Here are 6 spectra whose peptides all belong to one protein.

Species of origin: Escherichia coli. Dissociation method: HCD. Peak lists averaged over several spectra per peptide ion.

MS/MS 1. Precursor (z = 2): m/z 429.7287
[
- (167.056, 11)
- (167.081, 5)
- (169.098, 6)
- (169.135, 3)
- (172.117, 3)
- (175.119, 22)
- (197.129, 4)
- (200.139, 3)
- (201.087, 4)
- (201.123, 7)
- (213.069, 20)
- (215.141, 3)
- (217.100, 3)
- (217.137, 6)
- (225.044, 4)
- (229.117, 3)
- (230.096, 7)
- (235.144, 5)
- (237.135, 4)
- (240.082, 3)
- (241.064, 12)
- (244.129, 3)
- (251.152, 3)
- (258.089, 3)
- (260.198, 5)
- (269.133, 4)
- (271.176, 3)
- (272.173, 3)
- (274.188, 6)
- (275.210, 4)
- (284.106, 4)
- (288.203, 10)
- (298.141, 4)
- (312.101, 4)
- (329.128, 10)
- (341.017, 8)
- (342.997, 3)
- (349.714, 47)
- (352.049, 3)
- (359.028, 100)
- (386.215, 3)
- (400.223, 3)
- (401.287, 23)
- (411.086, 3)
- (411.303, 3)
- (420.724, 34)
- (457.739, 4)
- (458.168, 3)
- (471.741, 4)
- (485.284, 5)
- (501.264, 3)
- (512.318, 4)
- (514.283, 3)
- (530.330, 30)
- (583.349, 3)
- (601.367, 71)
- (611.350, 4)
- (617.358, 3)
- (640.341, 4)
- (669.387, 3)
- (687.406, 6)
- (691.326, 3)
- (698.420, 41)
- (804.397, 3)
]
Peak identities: y1 = 175.119, y2 = 288.203, y3 = 401.287, y4 = 530.330, y5 = 601.367, y6 = 698.420, y6²⁺ = 349.714, b2 = 258.089, b3 = 329.128, b4 = 458.168, y2-NH3 = 271.176, y4-H2O = 512.318, b2-H2O = 240.082, a2 = 230.096, precursor-H2O²⁺ = 420.724, PA internal = 169.098, AE internal = 201.087, PAE internal = 298.141
Proposed peptide: C[Carbamidomethyl]PAELLR
Probability correct: 99%

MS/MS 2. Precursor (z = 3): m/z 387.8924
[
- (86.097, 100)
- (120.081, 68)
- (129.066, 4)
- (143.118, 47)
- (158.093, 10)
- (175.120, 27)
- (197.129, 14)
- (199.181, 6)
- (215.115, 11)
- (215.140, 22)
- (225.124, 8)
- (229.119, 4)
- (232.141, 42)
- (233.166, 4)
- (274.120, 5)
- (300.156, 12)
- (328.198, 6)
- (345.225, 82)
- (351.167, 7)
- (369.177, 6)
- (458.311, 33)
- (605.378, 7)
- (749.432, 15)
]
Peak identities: y1 = 175.120, y2 = 232.141, y3 = 345.225, y4 = 458.311, y5 = 605.378, y7 = 749.432, b3 = 300.156, y1-NH3 = 158.093, y2-NH3 = 215.115, y3-NH3 = 328.198, a2 = 143.118, VE internal = 229.119, L/I immonium = 86.097, F immonium = 120.081
Proposed peptide: AVEIGSFLLGR
Probability correct: 99%

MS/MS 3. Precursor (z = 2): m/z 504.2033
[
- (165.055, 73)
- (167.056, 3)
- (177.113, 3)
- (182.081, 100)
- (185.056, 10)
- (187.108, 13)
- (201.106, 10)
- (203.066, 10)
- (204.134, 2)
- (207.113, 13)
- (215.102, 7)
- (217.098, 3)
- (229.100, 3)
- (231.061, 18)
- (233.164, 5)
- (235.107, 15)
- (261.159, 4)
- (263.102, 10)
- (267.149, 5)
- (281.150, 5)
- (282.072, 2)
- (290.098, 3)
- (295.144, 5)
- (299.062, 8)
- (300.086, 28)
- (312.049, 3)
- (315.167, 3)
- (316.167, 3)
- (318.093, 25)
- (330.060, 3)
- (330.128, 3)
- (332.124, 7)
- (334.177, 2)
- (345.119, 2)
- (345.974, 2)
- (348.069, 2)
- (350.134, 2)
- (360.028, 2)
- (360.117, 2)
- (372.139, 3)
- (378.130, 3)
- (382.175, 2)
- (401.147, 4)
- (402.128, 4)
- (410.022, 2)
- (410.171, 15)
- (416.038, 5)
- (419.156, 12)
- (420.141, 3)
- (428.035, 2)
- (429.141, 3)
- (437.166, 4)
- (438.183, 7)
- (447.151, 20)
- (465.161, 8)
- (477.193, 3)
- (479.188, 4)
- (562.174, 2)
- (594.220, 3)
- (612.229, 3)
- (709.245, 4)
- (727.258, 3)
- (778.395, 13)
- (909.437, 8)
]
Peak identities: y1 = 182.081, y2 = 281.150, b2 = 231.061, b3 = 318.093, b4 = 465.161, b5 = 612.229, b6 = 727.258, b3-H2O = 300.086, b4-H2O = 447.151, b5-H2O = 594.220, b6-H2O = 709.245, a2 = 203.066, a3 = 290.098, a4 = 437.166, DV-CO internal = 187.108, SF-CO internal = 207.113, DV internal = 215.102, SF-H2O internal = 217.098, SF internal = 235.107, FD internal = 263.102, FF-CO internal = 267.149, FF internal = 295.144, DSF-H2O internal = 332.124, DSF internal = 350.134, SFF internal = 382.175, FFD internal = 410.171
Proposed peptide: DDSFFDVY
Probability correct: 99%

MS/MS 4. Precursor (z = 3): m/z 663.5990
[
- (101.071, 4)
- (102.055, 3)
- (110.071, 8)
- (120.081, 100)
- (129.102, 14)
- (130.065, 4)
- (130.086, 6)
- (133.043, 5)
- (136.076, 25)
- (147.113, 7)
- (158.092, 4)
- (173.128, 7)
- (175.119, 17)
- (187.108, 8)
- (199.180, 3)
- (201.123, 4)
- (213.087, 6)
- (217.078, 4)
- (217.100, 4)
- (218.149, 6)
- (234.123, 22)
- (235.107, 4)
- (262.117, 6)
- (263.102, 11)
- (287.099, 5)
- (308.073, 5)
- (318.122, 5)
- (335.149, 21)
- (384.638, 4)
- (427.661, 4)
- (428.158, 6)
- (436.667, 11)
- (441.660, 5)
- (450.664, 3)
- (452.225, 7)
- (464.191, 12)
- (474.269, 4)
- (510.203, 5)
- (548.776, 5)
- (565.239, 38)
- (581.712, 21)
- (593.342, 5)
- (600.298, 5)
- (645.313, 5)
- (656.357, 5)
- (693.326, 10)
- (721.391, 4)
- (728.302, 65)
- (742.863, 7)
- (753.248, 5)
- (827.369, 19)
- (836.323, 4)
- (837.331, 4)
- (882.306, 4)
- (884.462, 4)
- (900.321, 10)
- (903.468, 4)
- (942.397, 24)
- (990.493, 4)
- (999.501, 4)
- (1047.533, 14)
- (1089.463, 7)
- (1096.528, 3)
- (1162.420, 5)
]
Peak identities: y1 = 175.119, y2 = 335.149, y3 = 464.191, y4 = 565.239, y5 = 728.302, y6 = 827.369, y7 = 942.397, y8 = 1089.463, b2 = 308.073, b6 = 753.248, b7 = 900.321, b7²⁺ = 450.664, b9 = 1162.420, b9²⁺ = 581.712, y1-NH3 = 158.092, y2-NH3 = 318.122, b7-CH4SO = 836.323, b7-H2O = 882.306, b7-H2O²⁺ = 441.660, a1 = 133.043, SF-H2O internal = 217.100, SF internal = 235.107, FD internal = 263.102, E immonium = 102.055, F immonium = 120.081, Y immonium = 136.076, b7-CH4SO iso1 = 837.331
Proposed peptide: C[Carbamidomethyl]M[Oxidation]KDDSFFDVYTEC[Carbamidomethyl]R
Probability correct: 99%

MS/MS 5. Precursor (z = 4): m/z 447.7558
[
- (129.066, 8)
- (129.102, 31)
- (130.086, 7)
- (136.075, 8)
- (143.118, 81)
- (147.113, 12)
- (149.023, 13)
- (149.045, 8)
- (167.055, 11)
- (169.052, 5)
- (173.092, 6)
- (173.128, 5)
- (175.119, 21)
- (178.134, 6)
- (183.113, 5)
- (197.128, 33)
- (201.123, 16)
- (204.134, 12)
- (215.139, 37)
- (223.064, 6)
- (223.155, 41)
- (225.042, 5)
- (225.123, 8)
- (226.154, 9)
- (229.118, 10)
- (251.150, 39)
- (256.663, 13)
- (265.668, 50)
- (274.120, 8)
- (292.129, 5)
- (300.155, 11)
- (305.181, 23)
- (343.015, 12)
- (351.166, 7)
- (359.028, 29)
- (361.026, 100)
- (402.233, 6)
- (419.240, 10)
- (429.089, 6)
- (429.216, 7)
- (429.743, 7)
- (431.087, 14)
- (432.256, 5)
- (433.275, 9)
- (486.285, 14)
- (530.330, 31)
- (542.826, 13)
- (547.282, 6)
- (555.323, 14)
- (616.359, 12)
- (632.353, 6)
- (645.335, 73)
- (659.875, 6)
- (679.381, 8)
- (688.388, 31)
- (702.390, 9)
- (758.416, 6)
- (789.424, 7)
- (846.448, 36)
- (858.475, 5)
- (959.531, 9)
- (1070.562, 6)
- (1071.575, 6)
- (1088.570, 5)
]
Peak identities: y1 = 147.113, y2 = 204.134, y3 = 305.181, y4 = 433.275, y5 = 530.330, y5²⁺ = 265.668, y8 = 858.475, y8²⁺ = 429.743, y9²⁺ = 486.285, y10²⁺ = 542.826, y11²⁺ = 616.359, y12²⁺ = 659.875, y13²⁺ = 688.388, b3 = 300.155, y1-H2O = 129.102, y1-NH3 = 130.086, y5-H2O²⁺ = 256.663, y13-H2O²⁺ = 679.381, a2 = 143.118, GSF-H2O internal = 274.120, GSF internal = 292.129
Proposed peptide: AVEIGSFLLGRDPKTGK
Probability correct: 99%

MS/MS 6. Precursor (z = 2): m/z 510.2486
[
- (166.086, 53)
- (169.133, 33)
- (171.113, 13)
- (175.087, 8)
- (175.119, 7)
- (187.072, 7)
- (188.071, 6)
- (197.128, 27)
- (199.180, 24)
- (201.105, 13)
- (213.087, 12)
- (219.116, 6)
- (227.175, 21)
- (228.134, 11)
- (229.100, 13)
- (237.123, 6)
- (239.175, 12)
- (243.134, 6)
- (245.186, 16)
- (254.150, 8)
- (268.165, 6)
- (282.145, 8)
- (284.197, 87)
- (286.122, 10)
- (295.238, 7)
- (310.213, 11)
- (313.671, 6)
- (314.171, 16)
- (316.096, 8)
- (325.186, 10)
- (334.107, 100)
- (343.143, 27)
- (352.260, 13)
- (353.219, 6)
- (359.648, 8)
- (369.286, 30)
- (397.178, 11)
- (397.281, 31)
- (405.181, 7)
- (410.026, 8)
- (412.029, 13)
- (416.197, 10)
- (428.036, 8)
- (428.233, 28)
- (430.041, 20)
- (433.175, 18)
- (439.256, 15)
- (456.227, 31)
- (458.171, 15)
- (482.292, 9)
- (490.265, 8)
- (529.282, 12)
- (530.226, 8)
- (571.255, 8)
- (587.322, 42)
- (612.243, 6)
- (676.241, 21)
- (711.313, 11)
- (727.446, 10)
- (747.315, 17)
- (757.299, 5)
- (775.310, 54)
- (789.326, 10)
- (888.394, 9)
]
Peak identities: y2 = 245.186, y5 = 490.265, y6 = 587.322, b2 = 187.072, b3 = 334.107, b4 = 433.175, b5 = 530.226, b8 = 775.310, b9 = 888.394, y2-H2O = 227.175, y3-H2O = 284.197, b3-H2O = 316.096, b8-CH4SO = 711.313, b8-H2O = 757.299, a4 = 405.181, a8 = 747.315, GGL internal = 228.134, PMG internal = 286.122, PMGG internal = 343.143, PMGGL internal = 456.227
Proposed peptide: DAM[Oxidation]VPMGGLL
Probability correct: 99%

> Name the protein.
Tryptophanase (tnaA, P0A853).

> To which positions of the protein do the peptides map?
DAMVPMGGLL (271-280), CMKDDSFFDVYTECR (281-295), DDSFFDVY (284-291), AVEIGSFLLGR (393-403), AVEIGSFLLGRDPKTGK (393-409), CPAELLR (413-419).

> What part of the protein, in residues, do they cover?
Of 471 residues, they cover 49 (10%).